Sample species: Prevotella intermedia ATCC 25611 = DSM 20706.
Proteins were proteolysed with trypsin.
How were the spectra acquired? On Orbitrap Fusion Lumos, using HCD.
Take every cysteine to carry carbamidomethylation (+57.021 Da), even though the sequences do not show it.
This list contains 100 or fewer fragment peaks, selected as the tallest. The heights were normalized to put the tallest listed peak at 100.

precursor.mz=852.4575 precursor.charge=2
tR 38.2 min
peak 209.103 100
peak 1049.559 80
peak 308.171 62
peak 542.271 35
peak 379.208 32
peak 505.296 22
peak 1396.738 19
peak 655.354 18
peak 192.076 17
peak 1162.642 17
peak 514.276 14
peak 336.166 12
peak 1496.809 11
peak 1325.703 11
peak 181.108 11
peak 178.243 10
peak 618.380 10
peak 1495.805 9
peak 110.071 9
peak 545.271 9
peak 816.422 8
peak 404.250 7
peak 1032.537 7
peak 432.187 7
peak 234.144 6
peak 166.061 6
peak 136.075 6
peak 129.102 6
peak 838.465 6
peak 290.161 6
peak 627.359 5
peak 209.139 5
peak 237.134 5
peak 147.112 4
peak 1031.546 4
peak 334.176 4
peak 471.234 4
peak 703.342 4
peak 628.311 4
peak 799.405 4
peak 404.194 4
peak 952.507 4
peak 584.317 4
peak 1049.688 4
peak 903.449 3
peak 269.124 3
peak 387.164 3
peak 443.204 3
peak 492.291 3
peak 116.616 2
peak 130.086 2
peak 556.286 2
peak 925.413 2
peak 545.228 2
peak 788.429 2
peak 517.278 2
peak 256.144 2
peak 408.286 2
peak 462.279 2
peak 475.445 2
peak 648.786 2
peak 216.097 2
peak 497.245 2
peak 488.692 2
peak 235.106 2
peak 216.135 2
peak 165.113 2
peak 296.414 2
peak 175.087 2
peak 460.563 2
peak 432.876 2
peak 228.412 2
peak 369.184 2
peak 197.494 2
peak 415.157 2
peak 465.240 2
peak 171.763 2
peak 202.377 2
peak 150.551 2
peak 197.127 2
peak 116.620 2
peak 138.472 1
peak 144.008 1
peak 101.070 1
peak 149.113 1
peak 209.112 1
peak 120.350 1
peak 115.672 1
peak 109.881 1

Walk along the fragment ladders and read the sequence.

The neutral mass is 1702.900 Da for the 2+ precursor at m/z 852.4575.

y series, C-terminal residue first, counted from water plus a proton (19.018):
y1 147.112: +128.094 = K
y2 234.144: +87.032 = S
y4 404.250: +170.106 = a gap that may be A + V, or G + L/I (this step gives no order)
y5 505.296: +101.046 = T
y6 618.380: +113.084 = L/I
y8 838.465: +220.085 = a gap that may be G + Y (this step gives no order)
y9 952.507: +114.042 = N
y10 1049.559: +97.052 = P
y11 1162.642: +113.083 = L/I
y12 1325.703: +163.061 = Y
y13 1396.738: +71.035 = A
y14 1495.805: +99.067 = V
MH+ exceeds the last y ion by 208.10, corresponding to a gap that may be A + H (this step gives no order)

b ions in order from the N-terminus, measured from a proton (1.007):
b2 209.103: +208.096 = a gap that may be A + H (this step gives no order)
b3 308.171: +99.068 = V
b4 379.208: +71.037 = A
b5 542.271: +163.063 = Y
b6 655.354: +113.083 = L/I

Sequence with mass gaps: [208.096 Da]VAYLPN[220.085 Da]LT[170.106 Da]SK. L stands for leucine or isoleucine, which have the same mass.

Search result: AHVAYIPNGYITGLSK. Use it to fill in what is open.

The gap of 208.096 is AH, calculated 208.096.
The gap of 220.085 is GY, calculated 220.085.
The gap of 170.106 is GL, calculated 170.106.
The peptide's calculated mass is 1702.904 Da.

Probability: 0.99
Peaks accounted for: immonium H (110.071), y1-H2O (129.102), y1-NH3 (130.086), immonium Y (136.075), y1 (147.112), a2 (181.108), b2 (209.103), internal HV-CO (209.139), y2-H2O (216.135), y2 (234.144), internal AY (235.106), internal HV (237.134), internal PNG (269.124), b3-H2O (290.161), b3 (308.171), internal VAY (334.176), b4 (379.208), y4 (404.250), internal PNGY (432.187), internal HVAY (471.234), y5 (505.296), a5 (514.276), b5 (542.271), internal PNGYI (545.271), y6 (618.380), a6 (627.359), b6 (655.354), y8 (838.465), y9 (952.507), y10-H2O (1031.546), y10-NH3 (1032.537), y10 (1049.559), y11 (1162.642), y12 (1325.703), y13 (1396.738), y14 (1495.805), y14 iso1 (1496.809)